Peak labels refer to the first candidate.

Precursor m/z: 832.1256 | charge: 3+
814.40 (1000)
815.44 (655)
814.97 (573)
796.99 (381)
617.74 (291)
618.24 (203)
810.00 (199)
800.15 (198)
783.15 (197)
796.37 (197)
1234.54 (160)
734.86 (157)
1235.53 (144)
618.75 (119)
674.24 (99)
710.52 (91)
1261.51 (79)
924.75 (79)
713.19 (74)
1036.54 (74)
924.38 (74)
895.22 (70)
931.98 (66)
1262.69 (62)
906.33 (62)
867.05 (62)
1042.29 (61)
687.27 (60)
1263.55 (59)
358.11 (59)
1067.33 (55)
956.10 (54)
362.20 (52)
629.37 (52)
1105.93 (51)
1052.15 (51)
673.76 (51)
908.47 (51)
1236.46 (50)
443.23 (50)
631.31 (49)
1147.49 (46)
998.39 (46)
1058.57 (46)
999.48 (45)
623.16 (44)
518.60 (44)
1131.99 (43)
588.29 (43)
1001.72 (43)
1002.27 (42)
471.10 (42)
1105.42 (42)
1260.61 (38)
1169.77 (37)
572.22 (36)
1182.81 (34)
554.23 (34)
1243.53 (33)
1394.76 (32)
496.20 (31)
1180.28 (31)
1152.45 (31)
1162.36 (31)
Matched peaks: 713.19 [y7] | 1036.54 [y10 +PLL] | 1234.54 [y12 +PT] | 617.74 [y12++] | 674.24 [y13++ +I] | 1105.93 [y22++] | 629.37 [b6] | 1147.49 [b12] | 1260.61 [b13 +I] | 1235.53 [y12 iso1]
Assignment: GLILTMGSFGGLIPTPLLATYSGSK (0.90)
Chemical formula: C115H188N26O33S
Calculated mass: 2493.3553 Da
Precursor mass error: -0.1 ppm
Backbone bonds with an ion: 6 of 24
Protein's organism: Saccharomyces cerevisiae
Order not shown by the fragments: G1-I3, L4-M6, G7-L12, P14-T15, P16-L18, A19-K25

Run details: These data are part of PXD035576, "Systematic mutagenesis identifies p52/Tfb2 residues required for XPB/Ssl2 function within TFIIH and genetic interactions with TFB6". The sample derives from Saccharomyces cerevisiae. Experimental condition: material: Rad3-protein A immunoprecipitate (TFIIH) from whole-cell extract; medium: CSM minus leucine; extract: IgG pull-down, TEV elution, trypsin digest. Digestion protease: trypsin. MS instrument: Orbitrap Eclipse. Fragments were measured at unit resolution, so match them within 0.5 m/z.